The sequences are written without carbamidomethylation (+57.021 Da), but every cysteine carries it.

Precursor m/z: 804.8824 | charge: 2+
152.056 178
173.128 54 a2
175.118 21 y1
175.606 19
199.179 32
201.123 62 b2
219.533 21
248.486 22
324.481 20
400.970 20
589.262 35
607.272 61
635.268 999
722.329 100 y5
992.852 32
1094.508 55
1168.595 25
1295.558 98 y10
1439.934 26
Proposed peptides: {"ISLSDEEIWTEMR": "90%"}
Mods: none | Chemical formula: C69H109N17O25S | Explained intensity: 18% | Bond coverage: 4 of 12 | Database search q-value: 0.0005 | Source protein: tRNA-intron lyase (tsen-2, Q9U218) | Protein positions: 138-150 | Protein's organism: Caenorhabditis elegans | Neutral mass: 1607.750 Da | Stretches of unproven order: I1-S2, S4-I8, W9-M12

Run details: Sample organism: Caenorhabditis elegans. The sample: material: whole worm lysate, RNA bait pulldown; time: gravid adult; medium: NGM plates with E. coli HB101. Digestion protease: trypsin. Measurements were performed with Q Exactive as the instrument. Fragment m/z values are singly charged equivalents where a charge could be assigned, and as recorded otherwise.